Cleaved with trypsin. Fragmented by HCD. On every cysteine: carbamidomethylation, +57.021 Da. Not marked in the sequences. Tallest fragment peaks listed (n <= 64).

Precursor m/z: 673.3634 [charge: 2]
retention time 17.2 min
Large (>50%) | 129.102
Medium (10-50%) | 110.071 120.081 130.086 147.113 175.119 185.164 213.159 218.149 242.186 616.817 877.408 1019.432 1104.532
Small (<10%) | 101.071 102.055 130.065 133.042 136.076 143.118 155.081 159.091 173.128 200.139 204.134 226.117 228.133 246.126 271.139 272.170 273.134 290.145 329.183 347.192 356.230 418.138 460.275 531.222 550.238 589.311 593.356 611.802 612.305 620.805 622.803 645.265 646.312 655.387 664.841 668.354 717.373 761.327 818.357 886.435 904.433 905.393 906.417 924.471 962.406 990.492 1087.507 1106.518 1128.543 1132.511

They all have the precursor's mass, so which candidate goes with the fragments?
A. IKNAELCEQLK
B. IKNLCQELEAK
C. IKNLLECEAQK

Candidate B, IKNLCQELEAK. Per candidate, the matched b and y ions number 6 for A, 13 for B and 7 for C.

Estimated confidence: almost certain
Assignments: [(101.071, "imm. Q"), (102.055, "imm. E"), (129.102, "y1-H2O"), (130.086, "y1-NH3"), (133.042, "imm. C(cam)"), (147.113, "y1"), (200.139, "y2-H2O"), (218.149, "y2"), (242.186, "b2"), (329.183, "y3-H2O"), (347.192, "y3"), (356.230, "b3"), (418.138, "CQE internal"), (460.275, "y4"), (531.222, "LCQE internal"), (589.311, "y5"), (616.817, "y10^2+"), (664.841, "p-NH3^2+"), (717.373, "y6"), (877.408, "y7"), (886.435, "b7"), (990.492, "y8"), (1087.507, "y9-NH3"), (1104.532, "y9")]